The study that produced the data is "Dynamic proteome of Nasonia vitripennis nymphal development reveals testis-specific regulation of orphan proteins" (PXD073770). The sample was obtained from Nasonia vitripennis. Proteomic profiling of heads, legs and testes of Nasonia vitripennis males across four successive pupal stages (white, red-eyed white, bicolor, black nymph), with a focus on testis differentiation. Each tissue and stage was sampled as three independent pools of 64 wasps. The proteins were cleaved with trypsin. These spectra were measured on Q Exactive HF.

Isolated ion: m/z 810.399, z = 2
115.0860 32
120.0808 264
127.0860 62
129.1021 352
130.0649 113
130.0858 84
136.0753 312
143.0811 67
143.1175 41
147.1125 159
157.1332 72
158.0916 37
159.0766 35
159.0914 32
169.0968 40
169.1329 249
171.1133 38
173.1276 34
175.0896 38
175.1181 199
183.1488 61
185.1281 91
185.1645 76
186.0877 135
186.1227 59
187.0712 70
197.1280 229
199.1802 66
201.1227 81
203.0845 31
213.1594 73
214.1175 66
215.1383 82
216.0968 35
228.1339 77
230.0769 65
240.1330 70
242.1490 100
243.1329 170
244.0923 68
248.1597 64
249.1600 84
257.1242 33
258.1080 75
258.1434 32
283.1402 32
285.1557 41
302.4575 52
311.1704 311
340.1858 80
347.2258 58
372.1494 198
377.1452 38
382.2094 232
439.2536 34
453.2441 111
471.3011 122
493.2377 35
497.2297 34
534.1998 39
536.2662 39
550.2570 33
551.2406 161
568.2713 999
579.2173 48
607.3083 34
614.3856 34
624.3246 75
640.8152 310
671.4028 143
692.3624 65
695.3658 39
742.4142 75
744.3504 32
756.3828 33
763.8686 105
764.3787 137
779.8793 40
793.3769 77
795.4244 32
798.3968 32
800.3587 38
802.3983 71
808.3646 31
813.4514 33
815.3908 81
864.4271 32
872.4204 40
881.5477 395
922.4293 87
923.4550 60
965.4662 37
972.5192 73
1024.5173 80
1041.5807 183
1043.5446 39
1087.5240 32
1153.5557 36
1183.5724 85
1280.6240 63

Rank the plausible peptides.
AMDNFC[+57.0215]PLGPAVVTK
Posterior probability: 99%

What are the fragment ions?
147.1125 is y1 | 248.1597 is y2 | 347.2258 is y3 | 614.3856 is y6 | 671.4028 is y7 | 881.5477 is y9 | 1041.5807 is y10 | 203.0845 is b2 | 579.2173 is b5 | 129.1021 is y1-H2O | 130.0858 is y1-NH3 | 175.0896 is a2 | 120.0808 is imm(F)

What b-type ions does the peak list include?
b2 and b5.

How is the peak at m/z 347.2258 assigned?
The ion at m/z 347.2258 is y3, corresponding to the last 3 residues (VTK), charge 1+.

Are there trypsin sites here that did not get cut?
No.